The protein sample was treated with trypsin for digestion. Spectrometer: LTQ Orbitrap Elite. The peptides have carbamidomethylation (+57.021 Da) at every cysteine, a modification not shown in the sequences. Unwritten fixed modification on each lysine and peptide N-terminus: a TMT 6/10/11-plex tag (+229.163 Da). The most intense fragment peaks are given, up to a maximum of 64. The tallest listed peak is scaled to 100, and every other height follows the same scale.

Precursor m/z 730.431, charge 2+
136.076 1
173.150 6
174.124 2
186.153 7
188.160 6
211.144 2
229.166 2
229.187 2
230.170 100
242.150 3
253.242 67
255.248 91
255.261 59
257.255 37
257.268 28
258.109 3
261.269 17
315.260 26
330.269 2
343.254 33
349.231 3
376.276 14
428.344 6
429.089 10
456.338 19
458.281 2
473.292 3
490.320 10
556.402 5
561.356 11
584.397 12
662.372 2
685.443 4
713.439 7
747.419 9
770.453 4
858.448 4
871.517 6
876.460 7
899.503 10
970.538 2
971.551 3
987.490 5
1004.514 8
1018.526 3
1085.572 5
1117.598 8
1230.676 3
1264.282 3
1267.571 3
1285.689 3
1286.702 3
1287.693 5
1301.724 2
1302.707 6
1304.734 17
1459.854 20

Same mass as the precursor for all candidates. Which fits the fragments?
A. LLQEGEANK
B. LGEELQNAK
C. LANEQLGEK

Candidate A, LLQEGEANK. b and y ions matched to peaks: 14 for A, 5 for B and 3 for C.

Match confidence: almost certain, 99%
Explained peaks: 230.170 cleaved tag, 258.109 int GEA, 315.260 a1, 343.254 b1, 376.276 y1, 428.344 a2, 456.338 b2, 473.292 y2-NH3, 490.320 y2, 556.402 a3, 561.356 y3, 584.397 b3, 685.443 a4, 713.439 b4, 747.419 y5, 770.453 b5, 858.448 y6-H2O, 876.460 y6, 899.503 b6, 970.538 b7, 987.490 y7-NH3, 1004.514 y7, 1117.598 y8, 1459.854 p